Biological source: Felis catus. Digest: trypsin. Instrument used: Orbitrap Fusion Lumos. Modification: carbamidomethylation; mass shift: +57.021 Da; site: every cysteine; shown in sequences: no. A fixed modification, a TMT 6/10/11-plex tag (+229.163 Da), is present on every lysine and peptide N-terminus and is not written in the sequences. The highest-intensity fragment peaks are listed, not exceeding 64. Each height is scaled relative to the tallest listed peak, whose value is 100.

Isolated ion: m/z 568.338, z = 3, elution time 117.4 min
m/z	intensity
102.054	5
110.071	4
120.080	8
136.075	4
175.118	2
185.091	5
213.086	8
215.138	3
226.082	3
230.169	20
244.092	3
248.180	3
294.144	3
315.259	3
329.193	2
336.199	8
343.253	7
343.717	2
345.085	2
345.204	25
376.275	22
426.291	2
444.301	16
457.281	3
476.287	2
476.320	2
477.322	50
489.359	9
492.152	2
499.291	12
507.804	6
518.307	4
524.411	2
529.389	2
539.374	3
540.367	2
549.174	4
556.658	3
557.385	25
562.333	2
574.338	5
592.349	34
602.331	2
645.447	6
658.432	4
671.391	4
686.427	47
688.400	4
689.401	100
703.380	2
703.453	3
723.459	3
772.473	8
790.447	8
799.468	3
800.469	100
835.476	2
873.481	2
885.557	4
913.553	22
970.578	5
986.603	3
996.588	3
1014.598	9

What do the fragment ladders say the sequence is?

From precursor m/z 568.338 and charge 3+, the neutral mass comes to 1701.992 Da.

y series, read from the C-terminus, starting from water plus a proton (19.018):
y1 376.275: +357.257 = K(+229.16)
y2 477.322: +101.047 = T
y3 592.349: +115.027 = D
y4 689.401: +97.052 = P
y5 790.447: +101.046 = T
Final y -> MH+: 912.55 = a gap of unknown composition

From the N-terminus, the b series, with one proton (1.007) as its origin:
b1 343.253: +342.246 = L/I with the terminal +229.16
b2 444.301: +101.048 = T
b3 557.385: +113.084 = L/I
b4 686.427: +129.042 = E
b5 800.469: +114.042 = N
b6 913.553: +113.084 = L/I
b7 1014.598: +101.045 = T

The peptide comes out as ITLENLTPDTK, calculated mass 1701.992 Da. Note that the steps do not separate L from I.

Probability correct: 0.99
Fragment annotation: [(102.054, "immonium E"), (185.091, "int PD-CO"), (213.086, "int PD"), (215.138, "int TL"), (226.082, "int EN-H2O"), (230.169, "tag ion"), (244.092, "int EN"), (315.259, "a1"), (336.199, "y4-H2O++"), (343.253, "b1"), (345.204, "y4++"), (376.275, "y1"), (426.291, "b2-H2O"), (444.301, "b2"), (477.322, "y2"), (529.389, "a3"), (539.374, "b3-H2O"), (557.385, "b3"), (562.333, "precursor-H2O+++"), (574.338, "y3-H2O"), (592.349, "y3"), (658.432, "a4"), (671.391, "y4-H2O"), (686.427, "b4"), (689.401, "y4"), (772.473, "a5"), (790.447, "y5"), (800.469, "b5"), (885.557, "a6"), (913.553, "b6"), (986.603, "a7"), (996.588, "b7-H2O"), (1014.598, "b7")]